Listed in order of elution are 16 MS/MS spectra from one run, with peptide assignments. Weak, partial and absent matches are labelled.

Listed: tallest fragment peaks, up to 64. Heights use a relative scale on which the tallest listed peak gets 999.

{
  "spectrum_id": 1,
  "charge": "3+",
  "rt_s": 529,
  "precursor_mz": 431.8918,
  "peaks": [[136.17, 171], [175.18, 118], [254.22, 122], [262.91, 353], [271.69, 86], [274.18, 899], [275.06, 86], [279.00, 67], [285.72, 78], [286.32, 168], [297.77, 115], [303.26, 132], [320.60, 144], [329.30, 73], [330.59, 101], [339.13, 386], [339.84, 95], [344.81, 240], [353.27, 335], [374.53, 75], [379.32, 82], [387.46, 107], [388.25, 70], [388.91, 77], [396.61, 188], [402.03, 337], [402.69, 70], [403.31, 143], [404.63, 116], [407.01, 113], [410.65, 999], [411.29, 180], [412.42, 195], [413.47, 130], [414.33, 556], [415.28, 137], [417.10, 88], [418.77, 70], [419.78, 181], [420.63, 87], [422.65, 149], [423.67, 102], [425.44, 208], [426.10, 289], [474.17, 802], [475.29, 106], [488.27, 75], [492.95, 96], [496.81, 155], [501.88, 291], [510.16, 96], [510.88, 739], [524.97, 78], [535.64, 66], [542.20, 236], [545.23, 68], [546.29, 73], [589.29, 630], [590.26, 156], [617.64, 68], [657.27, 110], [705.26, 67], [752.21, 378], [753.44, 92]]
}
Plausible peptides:
#1 REKQYDAEVR (prob. 0.99)
Molecular formula: C54H88N18O19; Error: +4.8 ppm; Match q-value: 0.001; Protein match: Flotillin (C8U37_10422, A0A2T5INH4)
Matched peaks: 410.65: b6^2+, 274.18: y2, 474.17: y4, 510.88: b8^2+, 589.29: y5, 414.33: b3, 752.21: y6, 353.27: b5^2+, 501.88: b8-H2O^2+, 426.10: p-H2O^3+, 542.20: b4, 136.17: Y immonium, 286.32: b2 or y5-H2O^2+, 590.26: y5 iso1, 403.31: y3, 415.28: b3 iso1, 175.18: y1, 475.29: y4 iso1, 271.69: b4^2+, 705.26: b5

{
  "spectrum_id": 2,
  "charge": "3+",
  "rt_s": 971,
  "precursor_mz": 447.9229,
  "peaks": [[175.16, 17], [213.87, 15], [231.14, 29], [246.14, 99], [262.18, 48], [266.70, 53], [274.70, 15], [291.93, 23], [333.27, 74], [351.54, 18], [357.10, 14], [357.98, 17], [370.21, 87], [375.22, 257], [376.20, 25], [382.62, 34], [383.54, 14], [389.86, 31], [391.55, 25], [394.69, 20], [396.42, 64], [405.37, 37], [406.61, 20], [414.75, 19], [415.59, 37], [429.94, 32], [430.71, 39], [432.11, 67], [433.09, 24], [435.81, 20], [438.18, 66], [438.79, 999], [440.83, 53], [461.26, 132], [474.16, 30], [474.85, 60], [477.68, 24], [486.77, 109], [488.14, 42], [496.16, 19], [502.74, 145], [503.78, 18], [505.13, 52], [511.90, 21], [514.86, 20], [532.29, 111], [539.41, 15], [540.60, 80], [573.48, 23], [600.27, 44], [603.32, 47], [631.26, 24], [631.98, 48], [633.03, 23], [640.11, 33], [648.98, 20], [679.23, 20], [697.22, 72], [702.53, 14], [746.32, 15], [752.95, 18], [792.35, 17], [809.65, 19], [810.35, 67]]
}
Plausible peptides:
#1 KIQPETIAQASR (prob. 0.99)
Molecular formula: C57H100N18O19; Error: +4.2 ppm; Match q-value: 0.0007; Protein match: tRNA uridine 5-carboxymethylaminomethyl modification enzyme MnmG (mnmG, A0A2T5IIG2)
Matched peaks: 461.26: y4, 532.29: y5, 486.77: y9^2+, 370.21: b3, 540.60: b10^2+, 333.27: y3, 262.18: y2

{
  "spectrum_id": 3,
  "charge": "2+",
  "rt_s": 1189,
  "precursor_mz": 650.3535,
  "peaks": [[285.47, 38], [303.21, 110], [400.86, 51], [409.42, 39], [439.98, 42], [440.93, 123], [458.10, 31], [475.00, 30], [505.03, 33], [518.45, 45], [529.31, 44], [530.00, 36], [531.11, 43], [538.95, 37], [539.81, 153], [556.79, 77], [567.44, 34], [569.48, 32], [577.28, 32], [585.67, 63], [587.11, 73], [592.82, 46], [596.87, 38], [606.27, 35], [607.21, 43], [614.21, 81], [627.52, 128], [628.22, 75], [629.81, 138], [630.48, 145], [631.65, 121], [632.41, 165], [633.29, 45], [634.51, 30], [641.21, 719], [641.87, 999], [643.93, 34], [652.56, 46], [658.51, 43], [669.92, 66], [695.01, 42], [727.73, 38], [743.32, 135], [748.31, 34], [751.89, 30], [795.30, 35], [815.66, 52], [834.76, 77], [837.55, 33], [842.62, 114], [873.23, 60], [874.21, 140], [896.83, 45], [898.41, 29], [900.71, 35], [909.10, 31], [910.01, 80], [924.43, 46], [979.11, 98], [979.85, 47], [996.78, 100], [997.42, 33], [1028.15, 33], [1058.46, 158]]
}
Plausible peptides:
#1 QLSEVLPDDKR (prob. 0.98)
Molecular formula: C55H94N16O20; Error: +7.2 ppm; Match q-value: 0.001; Protein match: ATP-binding cassette subfamily F protein uup (C8U37_1084, A0A2T5IKT8)
Matched peaks: 641.21: p-H2O^2+, 1058.46: y9, 630.48: y5, 743.32: y6, 842.62: y7, 303.21: y2, 997.42: b9, 458.10: b4

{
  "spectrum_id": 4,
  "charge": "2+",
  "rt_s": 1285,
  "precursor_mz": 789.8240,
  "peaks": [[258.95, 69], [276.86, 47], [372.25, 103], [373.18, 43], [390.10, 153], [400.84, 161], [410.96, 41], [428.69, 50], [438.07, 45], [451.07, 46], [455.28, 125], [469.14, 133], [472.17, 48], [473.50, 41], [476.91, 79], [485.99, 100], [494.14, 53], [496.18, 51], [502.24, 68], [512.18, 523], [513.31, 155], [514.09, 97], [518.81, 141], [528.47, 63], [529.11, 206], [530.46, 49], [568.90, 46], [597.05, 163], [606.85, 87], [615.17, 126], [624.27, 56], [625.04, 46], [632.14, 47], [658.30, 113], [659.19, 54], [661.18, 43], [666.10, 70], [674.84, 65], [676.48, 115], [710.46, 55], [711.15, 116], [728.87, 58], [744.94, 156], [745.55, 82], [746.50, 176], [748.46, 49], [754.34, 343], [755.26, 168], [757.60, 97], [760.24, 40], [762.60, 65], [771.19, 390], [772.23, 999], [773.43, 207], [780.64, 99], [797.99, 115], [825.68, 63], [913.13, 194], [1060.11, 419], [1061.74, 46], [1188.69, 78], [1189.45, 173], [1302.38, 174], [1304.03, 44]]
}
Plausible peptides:
#1 M[Oxidation]ELEFDSSM[Oxidation]SDGAK (prob. 0.99)
Molecular formula: C63H99N15O28S2; Error: +6.9 ppm; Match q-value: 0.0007; Protein match: Cell division protein FtsZ (ftsZ, A0A2T5IR51)
Matched peaks: 1060.11: y10, 913.13: y9, 1302.38: y12, 1189.45: y11 or b10, 390.10: y4 or b3, 711.15: y7, 797.99: y8, 780.64: p-H2O^2+, 476.91: y5, 666.10: b5, 258.95: b2-H2O, 624.27: y6, 276.86: b2

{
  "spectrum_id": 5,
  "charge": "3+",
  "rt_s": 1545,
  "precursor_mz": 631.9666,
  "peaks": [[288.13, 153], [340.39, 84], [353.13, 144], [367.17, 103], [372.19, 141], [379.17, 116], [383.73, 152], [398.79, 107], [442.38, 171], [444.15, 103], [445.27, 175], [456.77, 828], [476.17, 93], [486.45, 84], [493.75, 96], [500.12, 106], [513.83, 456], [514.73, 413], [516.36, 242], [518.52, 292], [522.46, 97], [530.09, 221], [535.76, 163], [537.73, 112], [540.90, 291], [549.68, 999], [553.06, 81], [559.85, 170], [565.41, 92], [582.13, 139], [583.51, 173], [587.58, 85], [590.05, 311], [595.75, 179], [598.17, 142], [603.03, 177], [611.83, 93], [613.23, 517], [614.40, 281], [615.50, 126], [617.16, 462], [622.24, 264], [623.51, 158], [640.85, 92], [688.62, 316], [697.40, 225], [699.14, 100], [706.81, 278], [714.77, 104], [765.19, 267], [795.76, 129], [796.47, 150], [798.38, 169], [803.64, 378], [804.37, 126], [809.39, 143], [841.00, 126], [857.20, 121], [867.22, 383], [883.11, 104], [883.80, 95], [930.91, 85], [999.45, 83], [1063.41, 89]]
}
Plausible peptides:
#1 KTHNQGVFDAYDDDIR (prob. 0.99)
Molecular formula: C81H120N24O29; Error: +6.7 ppm; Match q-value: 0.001; Protein match: Formate acetyltransferase (C8U37_10680, A0A2T5IM95)
Matched peaks: 549.68: b10^2+, 456.77: b8^2+, 513.83: b9^2+, 867.22: y7, 803.64: b14^2+, 688.62: b12^2+, 765.19: b7, 288.13: y2, 398.79: y6^2+, 500.12: y4-H2O, 367.17: b3, 565.41: y9^2+

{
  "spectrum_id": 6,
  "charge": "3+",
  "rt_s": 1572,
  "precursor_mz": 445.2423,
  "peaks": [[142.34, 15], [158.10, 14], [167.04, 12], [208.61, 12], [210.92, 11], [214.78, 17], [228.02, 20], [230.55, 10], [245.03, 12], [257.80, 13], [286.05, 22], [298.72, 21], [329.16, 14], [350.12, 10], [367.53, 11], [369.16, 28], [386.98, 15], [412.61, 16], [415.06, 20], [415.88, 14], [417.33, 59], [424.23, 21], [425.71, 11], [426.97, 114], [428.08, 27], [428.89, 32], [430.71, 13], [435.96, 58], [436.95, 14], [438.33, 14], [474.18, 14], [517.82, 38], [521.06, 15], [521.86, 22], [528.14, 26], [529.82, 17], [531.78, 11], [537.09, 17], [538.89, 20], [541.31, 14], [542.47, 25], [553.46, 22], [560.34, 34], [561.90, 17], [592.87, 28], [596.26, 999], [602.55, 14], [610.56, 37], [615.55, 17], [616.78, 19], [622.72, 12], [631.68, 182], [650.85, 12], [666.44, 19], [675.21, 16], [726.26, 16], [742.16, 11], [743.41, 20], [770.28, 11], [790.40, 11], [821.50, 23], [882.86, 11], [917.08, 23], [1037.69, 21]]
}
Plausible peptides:
#1 AADEIADM[Oxidation]LIKK (prob. 0.90)
Molecular formula: C57H100N14O20S; Error: +6.9 ppm; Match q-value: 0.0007; Protein match: Formate acetyltransferase (C8U37_10680, A0A2T5IM95)
Matched peaks: 596.26: y10^2+, 631.68: y11^2+, 417.33: b8^2+, 369.16: b4-H2O, 286.05: b6^2+, 538.89: y9^2+

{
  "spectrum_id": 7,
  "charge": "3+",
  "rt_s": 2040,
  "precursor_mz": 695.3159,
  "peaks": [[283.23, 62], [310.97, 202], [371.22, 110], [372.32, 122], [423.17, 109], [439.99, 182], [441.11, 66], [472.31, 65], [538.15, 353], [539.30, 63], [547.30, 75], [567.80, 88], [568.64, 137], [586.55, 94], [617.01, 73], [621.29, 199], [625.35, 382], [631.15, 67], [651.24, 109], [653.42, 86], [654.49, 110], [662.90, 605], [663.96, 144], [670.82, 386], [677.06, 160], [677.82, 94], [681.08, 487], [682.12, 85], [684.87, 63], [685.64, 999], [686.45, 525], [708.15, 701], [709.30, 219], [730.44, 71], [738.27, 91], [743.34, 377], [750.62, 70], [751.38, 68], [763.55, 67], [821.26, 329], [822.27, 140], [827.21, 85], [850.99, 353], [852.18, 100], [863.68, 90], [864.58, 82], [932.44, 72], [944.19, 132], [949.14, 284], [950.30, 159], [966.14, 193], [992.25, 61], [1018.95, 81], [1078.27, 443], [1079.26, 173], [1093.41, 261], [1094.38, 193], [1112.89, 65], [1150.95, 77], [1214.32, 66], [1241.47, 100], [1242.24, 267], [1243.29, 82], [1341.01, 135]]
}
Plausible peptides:
#1 AAYGC[Carbamidomethyl]PDEAFC[Carbamidomethyl]VPAEVTAR (prob. 0.60)
Matched peaks: 743.34: y7, 372.32: y7^2+

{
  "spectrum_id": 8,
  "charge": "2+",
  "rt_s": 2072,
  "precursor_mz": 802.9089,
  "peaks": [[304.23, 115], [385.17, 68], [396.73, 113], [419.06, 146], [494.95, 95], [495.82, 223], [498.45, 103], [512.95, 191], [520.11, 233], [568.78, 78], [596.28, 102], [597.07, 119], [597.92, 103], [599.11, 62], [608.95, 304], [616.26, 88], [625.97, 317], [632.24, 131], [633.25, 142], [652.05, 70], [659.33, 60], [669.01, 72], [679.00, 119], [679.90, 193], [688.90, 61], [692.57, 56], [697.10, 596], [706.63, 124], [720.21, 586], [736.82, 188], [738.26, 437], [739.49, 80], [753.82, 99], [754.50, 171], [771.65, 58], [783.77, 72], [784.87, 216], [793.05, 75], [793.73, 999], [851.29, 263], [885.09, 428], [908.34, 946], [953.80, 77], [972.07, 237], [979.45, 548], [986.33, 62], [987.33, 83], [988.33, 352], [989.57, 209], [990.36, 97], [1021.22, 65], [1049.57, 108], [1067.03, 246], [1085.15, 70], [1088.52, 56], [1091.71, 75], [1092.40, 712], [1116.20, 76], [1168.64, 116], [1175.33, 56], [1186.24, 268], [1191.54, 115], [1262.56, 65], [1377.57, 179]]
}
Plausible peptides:
#1 QVDAVIAGMSITDER (prob. 0.99)
Molecular formula: C66H113N19O25S; Error: +9.8 ppm; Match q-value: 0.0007; Protein match: Amino acid ABC transporter substrate-binding protein (PAAT family) /amino acid ABC transporter membrane protein (PAAT family) (C8U37_12315, A0A2T5IBW2)
Matched peaks: 793.73: p-H2O^2+, 908.34: y8, 1092.40: y10, 697.10: b7, 720.21: y6, 979.45: y9, 885.09: b9, 625.97: b6, 1186.24: b12, 851.29: y7, 520.11: y4, 512.95: b5, 1377.57: y13, 754.50: b8, 419.06: y3, 633.25: y5, 304.23: y2, 1191.54: y11, 596.28: y11^2+, 494.95: b5-H2O, 616.26: y5-NH3, 1262.56: y12

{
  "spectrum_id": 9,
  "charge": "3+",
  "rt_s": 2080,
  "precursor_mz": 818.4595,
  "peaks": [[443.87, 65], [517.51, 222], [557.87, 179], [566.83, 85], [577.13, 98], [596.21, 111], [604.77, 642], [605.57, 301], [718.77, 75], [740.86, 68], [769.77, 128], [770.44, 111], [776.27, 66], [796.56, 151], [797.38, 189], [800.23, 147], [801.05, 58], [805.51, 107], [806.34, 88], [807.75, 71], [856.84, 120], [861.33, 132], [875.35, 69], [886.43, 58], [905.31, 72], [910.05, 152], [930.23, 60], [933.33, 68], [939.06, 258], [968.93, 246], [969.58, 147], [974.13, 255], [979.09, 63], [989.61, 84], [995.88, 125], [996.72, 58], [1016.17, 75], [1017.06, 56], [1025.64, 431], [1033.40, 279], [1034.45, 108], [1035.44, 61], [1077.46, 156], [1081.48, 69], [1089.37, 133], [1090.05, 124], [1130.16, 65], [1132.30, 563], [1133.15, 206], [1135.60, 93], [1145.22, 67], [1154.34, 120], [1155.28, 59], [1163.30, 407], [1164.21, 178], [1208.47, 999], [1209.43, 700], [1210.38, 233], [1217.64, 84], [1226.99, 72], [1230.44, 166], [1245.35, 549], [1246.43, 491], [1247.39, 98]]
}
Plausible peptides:
#1 KGDYLGATVQVIPHITNEIKEK (prob. 0.99)
Molecular formula: C110H181N29O34; Error: +9.8 ppm; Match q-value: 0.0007; Protein match: CTP synthase (pyrG, A0A2T5IF39)
Matched peaks: 1208.47: y10, 1209.43: y10 iso1, 604.77: y10^2+, 1132.30: b11, 1245.35: b12, 1246.43: b12 iso1, 1025.64: b19^2+, 1163.30: y21^2+, 1033.40: b10, 939.06: y17^2+, 974.13: y8, 968.93: b18^2+, 1133.15: b11 iso1, 1077.46: y19^2+, 1089.37: b20^2+, 861.33: y7, 769.77: b21^3+ or y21-H2O^3+, 995.88: y18^2+, 1034.45: b10 iso1, 577.13: b5, 566.83: b11^2+, 905.31: b9

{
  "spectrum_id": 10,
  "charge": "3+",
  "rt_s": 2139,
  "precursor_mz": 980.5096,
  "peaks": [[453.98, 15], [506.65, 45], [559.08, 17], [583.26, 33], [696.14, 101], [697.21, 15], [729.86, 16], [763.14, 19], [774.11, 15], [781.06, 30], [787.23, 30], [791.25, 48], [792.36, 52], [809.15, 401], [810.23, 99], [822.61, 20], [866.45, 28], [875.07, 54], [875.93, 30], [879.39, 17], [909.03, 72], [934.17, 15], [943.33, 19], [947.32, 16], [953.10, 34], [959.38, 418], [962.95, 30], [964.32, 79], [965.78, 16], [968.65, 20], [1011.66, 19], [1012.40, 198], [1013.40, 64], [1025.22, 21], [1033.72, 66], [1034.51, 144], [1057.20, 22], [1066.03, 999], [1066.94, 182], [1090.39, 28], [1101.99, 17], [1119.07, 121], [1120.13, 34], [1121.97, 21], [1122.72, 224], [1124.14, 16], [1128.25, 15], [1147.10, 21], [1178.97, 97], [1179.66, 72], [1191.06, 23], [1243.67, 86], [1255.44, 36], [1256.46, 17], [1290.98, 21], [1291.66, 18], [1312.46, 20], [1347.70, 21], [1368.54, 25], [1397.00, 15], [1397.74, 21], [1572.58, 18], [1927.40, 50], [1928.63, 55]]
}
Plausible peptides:
#1 TNTHELIPM[Oxidation]ENFQIQDPKIDEAIVK (prob. 0.99)
Molecular formula: C129H207N33O43S; Error: +11.0 ppm; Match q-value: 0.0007; Protein match: 23S rRNA m(5)U-1939 methyltransferase (C8U37_10689, A0A2T5IMB5)
Matched peaks: 1066.03: y18^2+, 809.15: b7, 1122.72: y19^2+, 1012.40: y9, 696.14: b6, 810.23: b7 iso1, 1178.97: y20^2+, 1243.67: y21^2+, 964.32: b16^2+, 1013.40: y9 iso1, 875.07: y22^3+, 791.25: b7-H2O, 506.65: y9^2+, 787.23: y7, 1368.54: y12, 1191.06: b20^2+, 1347.70: b23^2+, 1290.98: b22^2+, 1025.22: a9, 697.21: b6 iso1, 453.98: b4

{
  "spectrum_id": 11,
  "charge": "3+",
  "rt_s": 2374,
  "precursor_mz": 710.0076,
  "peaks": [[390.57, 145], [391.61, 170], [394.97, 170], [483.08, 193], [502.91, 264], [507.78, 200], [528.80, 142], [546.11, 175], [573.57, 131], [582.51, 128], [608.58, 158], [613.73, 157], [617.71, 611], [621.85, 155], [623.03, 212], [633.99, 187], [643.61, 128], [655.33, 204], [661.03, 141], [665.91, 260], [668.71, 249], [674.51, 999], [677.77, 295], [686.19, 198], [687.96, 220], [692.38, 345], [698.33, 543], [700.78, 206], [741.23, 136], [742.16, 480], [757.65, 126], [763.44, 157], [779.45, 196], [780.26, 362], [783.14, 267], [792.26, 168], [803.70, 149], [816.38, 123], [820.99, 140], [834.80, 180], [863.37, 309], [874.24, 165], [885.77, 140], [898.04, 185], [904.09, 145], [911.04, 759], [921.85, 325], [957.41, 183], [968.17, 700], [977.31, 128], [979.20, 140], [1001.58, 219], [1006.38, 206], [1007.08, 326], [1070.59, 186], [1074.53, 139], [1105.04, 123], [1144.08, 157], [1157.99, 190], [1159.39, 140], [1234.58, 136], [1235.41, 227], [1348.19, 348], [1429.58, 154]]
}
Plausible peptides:
#1 MQDSATGSGSIEAIYNTINR (prob. 0.90)
Molecular formula: C87H142N26O34S; Error: +5.0 ppm; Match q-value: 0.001; Protein match: 2-isopropylmalate synthase (leuA, A0A2T5IAV5)
Matched peaks: 674.51: b14^2+, 780.26: y6, 665.91: b14-H2O^2+, 1235.41: b13, 633.99: b6, 390.57: y6^2+, 977.31: b19^2+, 582.51: b12^2+

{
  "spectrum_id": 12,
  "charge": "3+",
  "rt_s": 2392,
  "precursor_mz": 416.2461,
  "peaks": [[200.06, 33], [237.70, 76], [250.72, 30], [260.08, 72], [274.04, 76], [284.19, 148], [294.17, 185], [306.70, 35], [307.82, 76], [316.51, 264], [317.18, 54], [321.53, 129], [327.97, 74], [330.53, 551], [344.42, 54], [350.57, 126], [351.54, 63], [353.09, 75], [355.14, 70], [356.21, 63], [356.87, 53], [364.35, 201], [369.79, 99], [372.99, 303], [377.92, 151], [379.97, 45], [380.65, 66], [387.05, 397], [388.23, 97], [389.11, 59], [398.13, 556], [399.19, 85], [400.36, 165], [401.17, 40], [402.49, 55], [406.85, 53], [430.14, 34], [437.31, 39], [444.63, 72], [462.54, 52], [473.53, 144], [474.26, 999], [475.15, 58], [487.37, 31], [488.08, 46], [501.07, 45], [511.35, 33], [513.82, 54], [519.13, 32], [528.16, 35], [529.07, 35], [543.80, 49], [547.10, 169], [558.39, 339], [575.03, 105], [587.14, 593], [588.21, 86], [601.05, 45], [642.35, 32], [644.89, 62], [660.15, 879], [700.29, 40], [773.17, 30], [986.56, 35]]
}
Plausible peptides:
#1 MKATDLIDVLK (prob. 0.98)
Molecular formula: C55H99N13O17S; Error: +13.0 ppm; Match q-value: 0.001; Protein match: UDP-N-acetylmuramyl-tripeptide synthetase (murE, A0A2T5IMI4)
Matched peaks: 474.26: y4, 660.15: b6, 587.14: y5, 330.53: b6^2+, 387.05: b7^2+, 558.39: y10^2+, 294.17: y5^2+, 547.10: b5, 377.92: b7-H2O^2+, 321.53: b6-H2O^2+, 350.57: y6^2+, 588.21: y5 iso1, 274.04: b5^2+, 444.63: b8^2+, 475.15: y4 iso1, 700.29: y6, 773.17: b7

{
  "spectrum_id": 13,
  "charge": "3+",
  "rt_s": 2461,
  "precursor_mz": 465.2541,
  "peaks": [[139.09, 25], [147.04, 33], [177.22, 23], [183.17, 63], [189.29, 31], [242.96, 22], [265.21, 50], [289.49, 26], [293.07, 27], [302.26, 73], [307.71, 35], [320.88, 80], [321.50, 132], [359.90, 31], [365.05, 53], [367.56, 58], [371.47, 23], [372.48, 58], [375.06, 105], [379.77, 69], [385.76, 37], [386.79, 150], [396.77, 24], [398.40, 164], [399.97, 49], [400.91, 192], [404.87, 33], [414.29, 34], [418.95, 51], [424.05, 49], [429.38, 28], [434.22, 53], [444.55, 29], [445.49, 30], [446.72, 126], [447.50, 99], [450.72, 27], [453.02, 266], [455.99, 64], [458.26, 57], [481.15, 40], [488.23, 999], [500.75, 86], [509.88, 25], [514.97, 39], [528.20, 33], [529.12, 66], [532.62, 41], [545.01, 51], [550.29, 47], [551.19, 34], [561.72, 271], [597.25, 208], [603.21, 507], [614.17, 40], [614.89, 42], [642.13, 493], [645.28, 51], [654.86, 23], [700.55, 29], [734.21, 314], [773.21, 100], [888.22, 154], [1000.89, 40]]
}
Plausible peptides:
#1 EAAFKLMDLVEK (prob. 0.99)
Molecular formula: C63H104N14O19S; Error: +5.9 ppm; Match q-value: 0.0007; Protein match: Dihydroxy-acid dehydratase (ilvD, A0A2T5IPE6)
Matched peaks: 488.23: y4, 603.21: y5, 734.21: y6, 561.72: y9^2+, 597.25: y10^2+, 400.91: b4-H2O, 398.40: y10^3+, 888.22: b8-H2O, 321.50: b6-H2O^2+, 375.06: y3, 773.21: b7-H2O, 529.12: b5-H2O, 367.56: y6^2+, 418.95: b4, 147.04: y1

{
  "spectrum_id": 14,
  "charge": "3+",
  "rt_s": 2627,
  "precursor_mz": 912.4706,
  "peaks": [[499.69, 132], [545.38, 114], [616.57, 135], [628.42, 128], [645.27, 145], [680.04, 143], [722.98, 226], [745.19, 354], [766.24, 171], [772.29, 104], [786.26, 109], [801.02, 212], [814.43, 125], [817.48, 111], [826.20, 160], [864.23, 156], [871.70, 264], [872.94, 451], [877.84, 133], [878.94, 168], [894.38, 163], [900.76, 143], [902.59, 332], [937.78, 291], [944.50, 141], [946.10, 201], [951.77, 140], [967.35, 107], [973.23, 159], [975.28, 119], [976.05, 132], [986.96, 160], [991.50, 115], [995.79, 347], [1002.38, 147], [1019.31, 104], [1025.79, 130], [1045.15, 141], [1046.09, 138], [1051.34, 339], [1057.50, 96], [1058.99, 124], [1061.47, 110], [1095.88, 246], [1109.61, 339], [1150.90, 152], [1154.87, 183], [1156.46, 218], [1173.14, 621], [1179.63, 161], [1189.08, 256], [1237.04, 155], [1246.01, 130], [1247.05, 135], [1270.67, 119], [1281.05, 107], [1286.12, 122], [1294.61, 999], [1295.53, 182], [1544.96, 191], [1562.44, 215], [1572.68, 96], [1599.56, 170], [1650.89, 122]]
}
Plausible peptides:
#1 ETSTVVNLFQQESVDNAQVTGELVK (prob. 0.90)
Molecular formula: C117H191N31O44; Error: +8.7 ppm; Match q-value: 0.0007; Protein match: Peptide/nickel transport system substrate-binding protein/oligopeptide transport system substrate-binding protein (C8U37_10839, A0A2T5IKX0)
Matched peaks: 1173.14: y11, 872.94: y16^2+, 745.19: y7, 995.79: b18^2+, 1109.61: y20^2+, 1189.08: b22^2+, 1095.88: b20^2+, 1562.44: b14, 946.10: y17^2+, 826.20: b8-H2O, 986.96: b18-H2O^2+, 973.23: b9-H2O, 944.50: y9, 1045.15: b19^2+, 1286.12: b24-H2O^2+

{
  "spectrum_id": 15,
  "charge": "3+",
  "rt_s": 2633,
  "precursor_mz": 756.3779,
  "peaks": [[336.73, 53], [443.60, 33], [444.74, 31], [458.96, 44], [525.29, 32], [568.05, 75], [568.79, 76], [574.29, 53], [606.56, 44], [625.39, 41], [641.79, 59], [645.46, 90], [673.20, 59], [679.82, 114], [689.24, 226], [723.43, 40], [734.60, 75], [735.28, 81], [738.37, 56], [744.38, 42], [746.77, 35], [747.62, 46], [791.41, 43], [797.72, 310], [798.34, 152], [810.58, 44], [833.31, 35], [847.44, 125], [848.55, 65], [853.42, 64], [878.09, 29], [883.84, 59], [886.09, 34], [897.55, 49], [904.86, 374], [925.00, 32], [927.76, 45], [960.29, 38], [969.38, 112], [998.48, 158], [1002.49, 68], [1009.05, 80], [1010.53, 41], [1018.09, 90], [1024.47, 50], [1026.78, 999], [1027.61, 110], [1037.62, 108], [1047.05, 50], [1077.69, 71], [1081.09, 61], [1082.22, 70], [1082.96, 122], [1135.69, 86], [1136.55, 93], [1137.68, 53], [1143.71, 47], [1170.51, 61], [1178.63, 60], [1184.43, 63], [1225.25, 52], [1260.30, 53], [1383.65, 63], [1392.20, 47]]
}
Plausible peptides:
#1 LTDEDVSLDTVAAYLDRNEK (prob. 0.90)
Molecular formula: C96H155N25O38; Error: +6.8 ppm; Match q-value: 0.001; Protein match: ATP-dependent Lhr-like helicase (C8U37_1194, A0A2T5IDR5)
Matched peaks: 1026.78: y18^2+, 904.86: y16^2+, 797.72: y14^2+, 689.24: y12-H2O^2+ or y12-NH3^2+, 847.44: y15^2+, 969.38: y17^2+, 1018.09: y18-H2O^2+, 1077.69: y19^2+, 1170.51: b11-H2O, 1178.63: y10, 673.20: b6, 574.29: b5

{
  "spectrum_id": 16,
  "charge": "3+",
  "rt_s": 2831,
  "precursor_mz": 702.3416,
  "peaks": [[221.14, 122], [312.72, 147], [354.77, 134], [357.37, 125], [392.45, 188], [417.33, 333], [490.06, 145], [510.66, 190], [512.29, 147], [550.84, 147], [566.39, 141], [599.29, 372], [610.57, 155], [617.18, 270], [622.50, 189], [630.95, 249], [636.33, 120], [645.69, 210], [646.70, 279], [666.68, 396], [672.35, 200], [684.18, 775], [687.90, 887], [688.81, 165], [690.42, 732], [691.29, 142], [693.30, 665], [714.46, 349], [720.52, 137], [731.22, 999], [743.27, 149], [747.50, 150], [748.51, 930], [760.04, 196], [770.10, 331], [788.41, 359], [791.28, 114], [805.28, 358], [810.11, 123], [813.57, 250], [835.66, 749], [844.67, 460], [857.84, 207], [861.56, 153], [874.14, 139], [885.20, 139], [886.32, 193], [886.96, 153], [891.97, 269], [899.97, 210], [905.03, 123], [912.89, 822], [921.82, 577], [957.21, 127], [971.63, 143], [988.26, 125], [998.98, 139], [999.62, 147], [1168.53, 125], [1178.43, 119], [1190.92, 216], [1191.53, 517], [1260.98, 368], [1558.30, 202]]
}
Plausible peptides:
#1 YVSSETFANDFINSIQNR (prob. 0.99)
Molecular formula: C92H137N25O32; Error: +8.0 ppm; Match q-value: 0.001; Protein match: Chromosomal replication initiator protein DnaA (dnaA, A0A2T5IIL0)
Matched peaks: 731.22: y6, 687.90: b12^2+, 921.82: y16^2+, 844.67: y7 or b15^2+, 788.41: b14^2+, 417.33: y3, 770.10: y13^2+, 646.70: y11^2+, 617.18: y5, 899.97: b16-H2O^2+, 622.50: b11-H2O^2+, 512.29: y4-H2O, 999.62: b9, 971.63: y17^2+, 566.39: b5, 885.20: b8, 957.21: b17-H2O^2+

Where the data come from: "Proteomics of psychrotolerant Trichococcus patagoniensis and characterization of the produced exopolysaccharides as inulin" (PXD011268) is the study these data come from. The sample originates from Trichococcus patagoniensis. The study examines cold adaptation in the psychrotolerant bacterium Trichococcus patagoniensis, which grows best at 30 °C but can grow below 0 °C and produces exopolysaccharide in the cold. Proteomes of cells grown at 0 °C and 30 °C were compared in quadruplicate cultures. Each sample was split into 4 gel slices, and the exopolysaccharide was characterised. Conditions of this sample: strain: DSM 18806T; material: cells; treatment: growth at 0 °C; extract: French press lysate, in-gel tryptic digest; fraction: gel slice b. The proteins were cleaved with trypsin. Peptides were fragmented with CID and the spectra were recorded on LTQ Orbitrap. Expect fragment mass errors of up to 0.5 m/z.